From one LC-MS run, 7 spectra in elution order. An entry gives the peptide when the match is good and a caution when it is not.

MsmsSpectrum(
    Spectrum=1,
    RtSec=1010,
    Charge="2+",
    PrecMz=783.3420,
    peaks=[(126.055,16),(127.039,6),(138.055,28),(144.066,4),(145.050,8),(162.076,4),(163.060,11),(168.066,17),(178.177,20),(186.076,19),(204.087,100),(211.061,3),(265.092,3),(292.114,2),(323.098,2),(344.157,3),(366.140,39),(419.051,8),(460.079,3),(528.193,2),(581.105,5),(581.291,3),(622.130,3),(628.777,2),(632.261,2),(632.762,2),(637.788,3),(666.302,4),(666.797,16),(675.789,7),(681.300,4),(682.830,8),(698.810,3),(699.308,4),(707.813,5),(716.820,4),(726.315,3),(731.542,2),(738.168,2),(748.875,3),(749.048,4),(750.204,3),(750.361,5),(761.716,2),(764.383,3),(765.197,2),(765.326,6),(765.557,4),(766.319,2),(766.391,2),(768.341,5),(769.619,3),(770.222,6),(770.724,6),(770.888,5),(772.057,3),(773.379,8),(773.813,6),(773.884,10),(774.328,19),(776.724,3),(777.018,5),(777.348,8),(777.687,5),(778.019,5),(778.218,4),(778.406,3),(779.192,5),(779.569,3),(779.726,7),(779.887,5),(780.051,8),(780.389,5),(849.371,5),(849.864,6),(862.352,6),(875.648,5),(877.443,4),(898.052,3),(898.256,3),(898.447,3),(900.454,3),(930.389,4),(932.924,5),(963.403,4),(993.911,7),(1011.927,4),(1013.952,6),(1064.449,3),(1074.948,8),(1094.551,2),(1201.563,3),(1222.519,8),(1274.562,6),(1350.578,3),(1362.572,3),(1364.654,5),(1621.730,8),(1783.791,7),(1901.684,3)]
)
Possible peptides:
1) NTQGTTTSSHTSASAD 0.90
Error: +6.0 ppm
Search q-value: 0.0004
Taxon: Mus musculus
Assignments: 292.114 [y3], 344.157 [b3], 628.777 [b13-H2O++], 637.788 [b13++], 675.789 [y14++], 681.300 [b14++], 707.813 [b15-H2O++], 716.820 [b15++], 726.315 [y15++], 774.328 [p-H2O++], 862.352 [y9], 963.403 [y10], 1064.449 [y11], 1222.519 [y13], 1274.562 [b13], 1350.578 [y14]

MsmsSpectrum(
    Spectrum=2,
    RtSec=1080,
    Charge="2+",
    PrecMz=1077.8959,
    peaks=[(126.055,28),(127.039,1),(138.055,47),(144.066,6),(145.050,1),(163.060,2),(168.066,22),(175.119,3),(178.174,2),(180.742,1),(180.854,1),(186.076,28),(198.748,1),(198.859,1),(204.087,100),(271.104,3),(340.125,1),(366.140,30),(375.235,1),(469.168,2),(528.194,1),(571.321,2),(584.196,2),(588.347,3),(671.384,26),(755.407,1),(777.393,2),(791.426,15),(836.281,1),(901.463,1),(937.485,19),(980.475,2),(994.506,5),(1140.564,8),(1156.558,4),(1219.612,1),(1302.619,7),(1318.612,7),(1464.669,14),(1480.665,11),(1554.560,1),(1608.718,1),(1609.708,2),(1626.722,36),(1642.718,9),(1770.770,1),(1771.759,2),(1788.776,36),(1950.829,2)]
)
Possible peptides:
1) DSHEDHDTSTENADESNHD 0.85
Error: +6.0 ppm
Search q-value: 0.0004
Taxon: Mus musculus
Assignments: 271.104 [y2], 340.125 [b3], 469.168 [b4], 584.196 [b5], 836.281 [b7], 1554.560 [b14]

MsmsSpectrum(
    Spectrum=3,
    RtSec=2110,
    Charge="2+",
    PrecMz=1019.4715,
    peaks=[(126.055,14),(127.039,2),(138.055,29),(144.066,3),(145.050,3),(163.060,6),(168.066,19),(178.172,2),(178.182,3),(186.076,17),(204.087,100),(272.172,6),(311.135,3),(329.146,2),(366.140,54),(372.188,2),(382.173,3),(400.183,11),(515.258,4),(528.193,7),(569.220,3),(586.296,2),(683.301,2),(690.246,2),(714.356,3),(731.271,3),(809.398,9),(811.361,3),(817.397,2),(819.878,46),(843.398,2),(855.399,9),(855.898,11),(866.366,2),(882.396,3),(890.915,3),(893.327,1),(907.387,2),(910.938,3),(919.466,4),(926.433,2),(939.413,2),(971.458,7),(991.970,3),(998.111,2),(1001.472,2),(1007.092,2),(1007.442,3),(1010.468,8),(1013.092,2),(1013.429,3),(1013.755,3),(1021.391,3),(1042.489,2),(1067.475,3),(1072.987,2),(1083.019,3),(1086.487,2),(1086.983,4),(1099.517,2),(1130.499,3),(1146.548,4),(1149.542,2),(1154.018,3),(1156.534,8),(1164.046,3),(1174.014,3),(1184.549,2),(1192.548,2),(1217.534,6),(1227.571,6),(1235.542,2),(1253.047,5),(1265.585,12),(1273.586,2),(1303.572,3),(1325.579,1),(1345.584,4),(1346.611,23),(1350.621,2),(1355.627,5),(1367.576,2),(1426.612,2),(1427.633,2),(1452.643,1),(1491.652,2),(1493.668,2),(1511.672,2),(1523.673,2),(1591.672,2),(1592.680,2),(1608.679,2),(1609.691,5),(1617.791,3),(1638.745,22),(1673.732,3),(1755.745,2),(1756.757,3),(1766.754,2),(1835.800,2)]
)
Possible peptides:
1) EGAAAPGEQAGGAGAEGAAGGEPR 0.99
Error: +6.7 ppm
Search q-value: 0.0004
Taxon: Mus musculus
Assignments: 272.172 [y2], 311.135 [b4-H2O], 329.146 [b4], 372.188 [a5], 382.173 [b5-H2O], 400.183 [b5], 515.258 [y5], 586.296 [y6], 683.301 [b8], 714.356 [y8], 811.361 [b9], 819.878 [y19++], 843.398 [y9], 855.399 [y20++], 855.898 [y20++ iso1], 882.396 [b10], 890.915 [y21++], 926.433 [y22++], 939.413 [b11], 971.458 [y11], 1010.468 [p-H2O++], 1042.489 [y12], 1067.475 [b13], 1099.517 [y13], 1156.534 [y14], 1227.571 [y15], 1355.627 [y16], 1452.643 [b18], 1523.673 [b19], 1638.745 [y19], 1766.754 [b22]

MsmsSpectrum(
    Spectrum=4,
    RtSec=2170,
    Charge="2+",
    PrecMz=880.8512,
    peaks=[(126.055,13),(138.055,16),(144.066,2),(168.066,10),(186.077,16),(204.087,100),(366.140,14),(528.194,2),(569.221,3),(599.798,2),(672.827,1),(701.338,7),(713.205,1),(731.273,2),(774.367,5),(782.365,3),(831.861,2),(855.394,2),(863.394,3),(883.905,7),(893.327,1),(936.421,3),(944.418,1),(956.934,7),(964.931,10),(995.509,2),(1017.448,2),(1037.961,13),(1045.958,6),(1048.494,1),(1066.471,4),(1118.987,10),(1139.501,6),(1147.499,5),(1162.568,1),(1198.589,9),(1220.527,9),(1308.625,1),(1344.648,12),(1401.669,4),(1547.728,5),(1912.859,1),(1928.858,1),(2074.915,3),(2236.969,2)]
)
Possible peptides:
1) TESVSEASTRPEGES(+79.97)D 0.40
Assignments: 713.205 [y6], 831.861 [p-H3PO4++], 1048.494 [b10]

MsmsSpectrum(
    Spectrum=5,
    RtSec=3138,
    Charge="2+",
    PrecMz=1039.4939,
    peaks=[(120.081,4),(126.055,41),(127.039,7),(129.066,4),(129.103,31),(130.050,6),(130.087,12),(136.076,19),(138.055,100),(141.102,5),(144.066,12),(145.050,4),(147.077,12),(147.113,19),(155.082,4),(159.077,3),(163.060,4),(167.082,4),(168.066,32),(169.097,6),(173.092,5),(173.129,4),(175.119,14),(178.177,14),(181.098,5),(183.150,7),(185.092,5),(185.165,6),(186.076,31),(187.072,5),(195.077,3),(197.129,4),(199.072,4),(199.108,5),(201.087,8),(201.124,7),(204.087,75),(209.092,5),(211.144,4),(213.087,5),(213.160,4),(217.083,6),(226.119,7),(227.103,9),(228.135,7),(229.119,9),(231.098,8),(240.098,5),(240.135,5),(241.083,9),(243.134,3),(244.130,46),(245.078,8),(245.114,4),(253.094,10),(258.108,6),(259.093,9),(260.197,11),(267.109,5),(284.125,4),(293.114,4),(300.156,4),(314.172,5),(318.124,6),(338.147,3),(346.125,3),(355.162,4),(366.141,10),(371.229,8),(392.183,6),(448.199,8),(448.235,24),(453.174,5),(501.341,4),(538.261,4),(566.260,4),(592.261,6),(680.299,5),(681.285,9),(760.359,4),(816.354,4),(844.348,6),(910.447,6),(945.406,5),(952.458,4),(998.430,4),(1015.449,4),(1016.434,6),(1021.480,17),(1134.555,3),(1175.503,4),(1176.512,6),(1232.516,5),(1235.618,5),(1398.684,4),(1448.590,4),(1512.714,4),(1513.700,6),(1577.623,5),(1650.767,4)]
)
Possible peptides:
1) VQ(+0.98)AQ(+0.98)HDYTATDTDELQLK 0.90
Error: +11.8 ppm
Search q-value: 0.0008
Assignments: 129.103 [y1-H2O], 130.087 [y1-NH3], 136.076 [Y immonium], 147.113 [y1], 201.124 [a2], 229.119 [b2], 260.197 [y2], 300.156 [b3], 371.229 [y3-NH3], 501.341 [y4], 538.261 [a5], 566.260 [b5], 681.285 [b6], 816.354 [a7], 844.348 [b7], 945.406 [b8], 998.430 [b9-H2O], 1016.434 [b9], 1232.516 [b11], 1448.590 [b13], 1512.714 [y13], 1577.623 [b14]

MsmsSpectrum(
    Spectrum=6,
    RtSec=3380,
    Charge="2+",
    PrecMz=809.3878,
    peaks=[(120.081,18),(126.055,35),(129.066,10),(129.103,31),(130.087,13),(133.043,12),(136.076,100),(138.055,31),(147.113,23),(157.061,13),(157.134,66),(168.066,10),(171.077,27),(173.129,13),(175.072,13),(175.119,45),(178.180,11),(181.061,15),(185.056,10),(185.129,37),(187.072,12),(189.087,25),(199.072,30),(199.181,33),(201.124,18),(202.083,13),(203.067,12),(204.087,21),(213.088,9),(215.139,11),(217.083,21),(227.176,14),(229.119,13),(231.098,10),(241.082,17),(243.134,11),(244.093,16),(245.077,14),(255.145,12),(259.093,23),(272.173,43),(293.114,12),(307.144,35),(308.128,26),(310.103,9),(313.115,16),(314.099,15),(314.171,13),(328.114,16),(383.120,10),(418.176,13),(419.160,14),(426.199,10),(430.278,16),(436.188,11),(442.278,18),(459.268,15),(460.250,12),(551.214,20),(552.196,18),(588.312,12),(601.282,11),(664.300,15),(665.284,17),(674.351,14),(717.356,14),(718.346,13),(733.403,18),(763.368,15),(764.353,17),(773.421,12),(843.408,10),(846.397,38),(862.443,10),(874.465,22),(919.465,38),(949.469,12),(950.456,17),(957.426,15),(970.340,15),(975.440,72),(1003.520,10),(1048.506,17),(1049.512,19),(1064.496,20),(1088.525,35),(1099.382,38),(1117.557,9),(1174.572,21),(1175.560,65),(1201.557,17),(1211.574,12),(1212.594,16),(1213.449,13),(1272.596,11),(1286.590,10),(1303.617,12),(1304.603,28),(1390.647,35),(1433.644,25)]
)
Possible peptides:
1) AIEQ(+0.98)SIEQ(+0.98)EEGLNR 0.98
Error: +5.0 ppm
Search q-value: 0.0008
Assignments: 157.134 [a2], 175.119 [y1], 185.129 [b2], 314.171 [b3], 459.268 [y4], 588.312 [y5], 717.356 [y6], 846.397 [y7], 957.426 [y8-H2O], 975.440 [y8], 1088.525 [y9], 1175.560 [y10], 1286.590 [y11-H2O], 1304.603 [y11], 1433.644 [y12]

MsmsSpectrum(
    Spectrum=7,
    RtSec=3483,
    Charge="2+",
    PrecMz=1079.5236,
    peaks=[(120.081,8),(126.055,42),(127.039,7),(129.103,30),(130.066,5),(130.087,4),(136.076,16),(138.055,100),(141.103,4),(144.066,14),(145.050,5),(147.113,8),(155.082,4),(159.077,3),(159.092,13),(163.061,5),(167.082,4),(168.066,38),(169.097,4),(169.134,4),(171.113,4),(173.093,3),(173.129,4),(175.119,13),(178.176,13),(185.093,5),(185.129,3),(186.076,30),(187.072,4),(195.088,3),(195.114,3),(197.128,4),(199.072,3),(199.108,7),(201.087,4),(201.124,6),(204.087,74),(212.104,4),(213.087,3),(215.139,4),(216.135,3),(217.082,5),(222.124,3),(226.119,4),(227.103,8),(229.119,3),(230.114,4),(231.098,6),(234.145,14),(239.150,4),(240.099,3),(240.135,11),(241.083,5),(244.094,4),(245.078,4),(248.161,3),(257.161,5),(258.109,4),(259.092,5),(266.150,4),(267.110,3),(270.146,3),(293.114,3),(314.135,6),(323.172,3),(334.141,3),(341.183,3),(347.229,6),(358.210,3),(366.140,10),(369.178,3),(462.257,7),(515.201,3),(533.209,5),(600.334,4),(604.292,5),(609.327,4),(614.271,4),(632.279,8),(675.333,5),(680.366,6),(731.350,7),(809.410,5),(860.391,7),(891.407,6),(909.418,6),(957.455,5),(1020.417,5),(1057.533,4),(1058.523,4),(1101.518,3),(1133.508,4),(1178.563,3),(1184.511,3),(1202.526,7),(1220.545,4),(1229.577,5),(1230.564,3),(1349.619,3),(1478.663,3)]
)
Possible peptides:
1) KQTIENSQGAYQ(+0.98)EAFDISK 0.98
Error: +4.7 ppm
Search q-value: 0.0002
Assignments: 120.081 [F immonium], 129.103 [y1-H2O], 130.087 [y1-NH3], 136.076 [Y immonium], 147.113 [y1], 216.135 [y2-H2O], 234.145 [y2], 239.150 [b2-H2O], 240.135 [b2-NH3], 257.161 [b2], 341.183 [b3-NH3], 347.229 [y3], 358.210 [b3], 462.257 [y4], 600.334 [b5], 609.327 [y5], 675.333 [b12++], 680.366 [y6], 809.410 [y7], 1057.533 [b10], 1101.518 [y9], 1229.577 [y11], 1349.619 [b12], 1478.663 [b13]

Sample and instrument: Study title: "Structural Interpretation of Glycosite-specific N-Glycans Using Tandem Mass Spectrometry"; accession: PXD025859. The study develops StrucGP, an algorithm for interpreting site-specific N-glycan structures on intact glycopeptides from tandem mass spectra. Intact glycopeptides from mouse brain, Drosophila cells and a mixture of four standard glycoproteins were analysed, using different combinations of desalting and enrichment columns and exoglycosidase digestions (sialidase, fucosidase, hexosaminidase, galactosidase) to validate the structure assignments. Recorded for this sample: organism: Mus musculus; material: brain; treatment: sialidase. Proteins were cut into peptides with trypsin. Spectra were recorded on Orbitrap Fusion Lumos using HCD fragmentation.